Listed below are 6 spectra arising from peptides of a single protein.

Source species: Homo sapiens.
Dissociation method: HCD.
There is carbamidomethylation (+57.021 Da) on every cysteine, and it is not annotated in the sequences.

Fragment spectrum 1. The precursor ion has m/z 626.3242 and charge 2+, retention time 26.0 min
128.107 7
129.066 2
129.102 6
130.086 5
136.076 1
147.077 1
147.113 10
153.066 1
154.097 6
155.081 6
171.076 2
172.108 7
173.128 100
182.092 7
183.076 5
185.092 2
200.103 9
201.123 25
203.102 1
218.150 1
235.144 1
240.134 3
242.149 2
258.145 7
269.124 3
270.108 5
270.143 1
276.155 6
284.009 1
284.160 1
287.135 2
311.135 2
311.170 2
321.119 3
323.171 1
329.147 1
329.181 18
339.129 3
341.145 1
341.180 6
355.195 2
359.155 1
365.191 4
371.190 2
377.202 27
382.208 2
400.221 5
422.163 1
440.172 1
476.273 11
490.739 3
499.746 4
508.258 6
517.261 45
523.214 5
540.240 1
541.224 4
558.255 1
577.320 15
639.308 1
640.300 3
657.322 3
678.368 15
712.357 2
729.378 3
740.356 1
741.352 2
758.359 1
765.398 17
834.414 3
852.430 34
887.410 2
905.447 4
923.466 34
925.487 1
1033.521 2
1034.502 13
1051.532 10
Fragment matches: 147.113 = y1, 276.155 = y2, 377.202 = y3, 476.273 = y4, 577.320 = y5, 678.368 = y6, 765.398 = y7, 852.430 = y8, 923.466 = y9, 1051.532 = y10, 201.123 = b2, 329.181 = b3, 400.221 = b4, 129.102 = y1-H2O, 130.086 = y1-NH3, 258.145 = y2-H2O, 834.414 = y8-H2O, 1033.521 = y10-H2O, 1034.502 = y10-NH3, 517.261 = y10-H2O^2, 311.170 = b3-H2O, 382.208 = b4-H2O, 657.322 = b7-H2O, 173.128 = a2, 172.108 = int. QA-CO, 185.092 = int. TT-H2O, 200.103 = int. QA, 203.102 = int. TT, 242.149 = int. IQ, 269.124 = int. QAS-H2O, 287.135 = int. QAS
Proposed peptide: SIQASSTTVTEK
ID confidence: almost certain

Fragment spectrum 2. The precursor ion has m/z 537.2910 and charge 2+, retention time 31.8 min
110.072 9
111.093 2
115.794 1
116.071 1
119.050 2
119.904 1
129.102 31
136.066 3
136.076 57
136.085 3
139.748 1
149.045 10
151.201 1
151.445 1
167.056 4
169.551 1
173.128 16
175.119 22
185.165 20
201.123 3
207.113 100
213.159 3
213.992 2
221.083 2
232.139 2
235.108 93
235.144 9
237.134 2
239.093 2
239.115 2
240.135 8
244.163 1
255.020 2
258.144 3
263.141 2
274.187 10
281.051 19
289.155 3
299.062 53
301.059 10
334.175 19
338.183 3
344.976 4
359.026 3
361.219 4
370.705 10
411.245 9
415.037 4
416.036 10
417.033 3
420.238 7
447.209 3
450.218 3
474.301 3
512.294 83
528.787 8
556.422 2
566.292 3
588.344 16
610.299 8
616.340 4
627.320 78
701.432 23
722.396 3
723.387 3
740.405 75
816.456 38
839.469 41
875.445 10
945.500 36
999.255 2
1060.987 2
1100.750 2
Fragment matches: 175.119 = y1, 274.187 = y2, 411.245 = y3, 512.294 = y4, 627.320 = y5, 740.405 = y6, 370.705 = y6^2, 839.469 = y7, 420.238 = y7^2, 235.108 = b2, 334.175 = b3, 610.299 = y5-NH3, 722.396 = y6-H2O, 207.113 = a2, 185.165 = int. VI-CO, 213.159 = int. VI, 235.144 = int. YV-CO, 237.134 = int. HV, 239.115 = int. TH, 263.141 = int. YV, 338.183 = int. THV, 110.072 = imm. H, 136.076 = imm. Y
Proposed peptide: AYVIDTHVR
ID confidence: almost certain

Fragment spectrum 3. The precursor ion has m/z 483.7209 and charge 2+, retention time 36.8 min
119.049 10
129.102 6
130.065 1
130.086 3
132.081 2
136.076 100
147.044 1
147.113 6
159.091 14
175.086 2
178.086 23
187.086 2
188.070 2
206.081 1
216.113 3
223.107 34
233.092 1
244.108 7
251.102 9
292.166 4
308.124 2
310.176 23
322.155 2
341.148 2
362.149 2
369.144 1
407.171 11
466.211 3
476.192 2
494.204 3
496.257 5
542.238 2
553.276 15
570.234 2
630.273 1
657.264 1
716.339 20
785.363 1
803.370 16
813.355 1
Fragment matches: 147.113 = y1, 310.176 = y2, 496.257 = y3, 553.276 = y4, 716.339 = y5, 803.370 = y6, 251.102 = b2, 657.264 = b5, 129.102 = y1-H2O, 130.086 = y1-NH3, 292.166 = y2-H2O, 785.363 = y6-H2O, 233.092 = b2-H2O, 223.107 = a2, 216.113 = int. GW-CO, 244.108 = int. GW, 308.124 = int. SYG, 407.171 = int. YGW, 494.204 = int. SYGW, 570.234 = int. YGWY, 136.076 = imm. Y, 159.091 = imm. W
Proposed peptide: YSYGWYK
ID confidence: almost certain

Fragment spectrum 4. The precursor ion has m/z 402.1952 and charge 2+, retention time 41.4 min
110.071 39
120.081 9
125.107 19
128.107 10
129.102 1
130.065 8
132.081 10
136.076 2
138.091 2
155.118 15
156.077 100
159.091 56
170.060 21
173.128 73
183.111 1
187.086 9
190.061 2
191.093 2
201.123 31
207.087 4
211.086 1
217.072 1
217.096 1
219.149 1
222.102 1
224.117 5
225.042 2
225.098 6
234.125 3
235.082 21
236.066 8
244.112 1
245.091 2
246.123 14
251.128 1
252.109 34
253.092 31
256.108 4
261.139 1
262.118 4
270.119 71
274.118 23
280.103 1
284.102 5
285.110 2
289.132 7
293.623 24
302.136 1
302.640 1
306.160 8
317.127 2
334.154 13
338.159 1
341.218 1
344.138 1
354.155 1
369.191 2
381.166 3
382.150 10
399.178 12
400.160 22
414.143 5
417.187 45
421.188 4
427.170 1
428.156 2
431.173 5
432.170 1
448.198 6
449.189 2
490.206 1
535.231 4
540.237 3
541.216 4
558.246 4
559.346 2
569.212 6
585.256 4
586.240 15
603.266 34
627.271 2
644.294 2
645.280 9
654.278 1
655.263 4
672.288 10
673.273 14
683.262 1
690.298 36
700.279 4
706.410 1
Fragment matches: 156.077 = y1, 270.119 = y2, 417.187 = y3, 603.266 = y4, 302.136 = y4^2, 690.298 = y5, 201.123 = b2, 252.109 = y2-H2O, 253.092 = y2-NH3, 399.178 = y3-H2O, 400.160 = y3-NH3, 585.256 = y4-H2O, 586.240 = y4-NH3, 293.623 = y4-NH3^2, 672.288 = y5-H2O, 673.273 = y5-NH3, 183.111 = b2-H2O, 369.191 = b3-H2O, 173.128 = a2, 234.125 = int. FN-CO, 246.123 = int. SW-CO, 256.108 = int. SW-H2O, 262.118 = int. FN, 274.118 = int. SW, 306.160 = int. WF-CO, 334.154 = int. WF, 421.188 = int. SWF, 448.198 = int. WFN, 535.231 = int. SWFN, 110.071 = imm. H, 120.081 = imm. F, 159.091 = imm. W
Proposed peptide: LSWFNH
ID confidence: almost certain

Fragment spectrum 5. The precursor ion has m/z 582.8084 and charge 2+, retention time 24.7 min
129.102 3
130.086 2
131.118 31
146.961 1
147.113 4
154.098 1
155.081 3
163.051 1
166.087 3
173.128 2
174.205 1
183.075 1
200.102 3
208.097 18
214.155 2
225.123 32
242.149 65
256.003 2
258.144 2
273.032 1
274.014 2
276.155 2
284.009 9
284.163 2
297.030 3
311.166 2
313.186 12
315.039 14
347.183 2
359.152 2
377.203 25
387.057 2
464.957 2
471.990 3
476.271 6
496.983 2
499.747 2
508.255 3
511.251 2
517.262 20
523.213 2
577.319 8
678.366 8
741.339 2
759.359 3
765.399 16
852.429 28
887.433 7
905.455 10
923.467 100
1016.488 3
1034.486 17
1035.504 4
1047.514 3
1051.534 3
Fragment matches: 147.113 = y1, 276.155 = y2, 377.203 = y3, 476.271 = y4, 577.319 = y5, 678.366 = y6, 765.399 = y7, 852.429 = y8, 923.467 = y9, 1051.534 = y10, 242.149 = b2, 313.186 = b3, 129.102 = y1-H2O, 130.086 = y1-NH3, 258.144 = y2-H2O, 905.455 = y9-H2O, 517.262 = y10-H2O^2, 225.123 = b2-NH3, 214.155 = a2, 200.102 = int. QA
Proposed peptide: IQASSTTVTEK
ID confidence: almost certain

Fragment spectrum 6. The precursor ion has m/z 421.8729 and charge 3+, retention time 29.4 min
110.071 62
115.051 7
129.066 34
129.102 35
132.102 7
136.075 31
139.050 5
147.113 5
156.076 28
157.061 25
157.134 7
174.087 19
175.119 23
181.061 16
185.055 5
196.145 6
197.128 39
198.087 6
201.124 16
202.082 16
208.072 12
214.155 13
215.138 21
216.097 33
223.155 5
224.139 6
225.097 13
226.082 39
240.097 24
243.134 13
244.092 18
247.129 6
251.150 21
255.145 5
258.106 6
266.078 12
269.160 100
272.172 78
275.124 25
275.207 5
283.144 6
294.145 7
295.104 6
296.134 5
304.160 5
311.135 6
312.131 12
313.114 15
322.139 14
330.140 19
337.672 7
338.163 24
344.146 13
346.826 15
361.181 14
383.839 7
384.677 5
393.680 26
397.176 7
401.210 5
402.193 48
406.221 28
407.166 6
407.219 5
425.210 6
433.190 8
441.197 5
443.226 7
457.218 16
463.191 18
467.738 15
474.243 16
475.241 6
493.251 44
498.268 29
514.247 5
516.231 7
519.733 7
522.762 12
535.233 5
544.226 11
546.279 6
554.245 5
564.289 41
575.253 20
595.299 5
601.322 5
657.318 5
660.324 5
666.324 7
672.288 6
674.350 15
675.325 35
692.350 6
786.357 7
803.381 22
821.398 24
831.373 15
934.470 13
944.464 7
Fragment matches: 132.102 = y1, 269.160 = y2, 406.221 = y3, 493.251 = y4, 247.129 = y4^2, 564.289 = y5, 692.350 = y6, 821.398 = y7, 934.470 = y8, 467.738 = y8^2, 202.082 = b2, 330.140 = b3, 443.226 = b4, 251.150 = y2-H2O, 475.241 = y4-H2O, 546.279 = y5-H2O, 675.325 = y6-NH3, 337.672 = y6-H2O^2, 338.163 = y6-NH3^2, 803.381 = y7-H2O, 402.193 = y7-H2O^2, 522.762 = y9-H2O^2, 185.055 = b2-NH3, 312.131 = b3-H2O, 313.114 = b3-NH3, 425.210 = b4-H2O, 174.087 = a2, 296.134 = int. ASH, 110.071 = imm. H
Proposed peptide: NSQIEQASHHL
ID confidence: almost certain

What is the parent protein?
Cell adhesion molecule CEACAM21 (CEACAM21, Q3KPI0).

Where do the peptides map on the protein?
YSYGWYK (63-69), AYVIDTHVR (81-89), NSQIEQASHHL (128-138), SIQASSTTVTEK (148-159), IQASSTTVTEK (149-159), LSWFNH (192-197).

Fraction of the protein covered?
Coverage = 45/293 residues = 15%.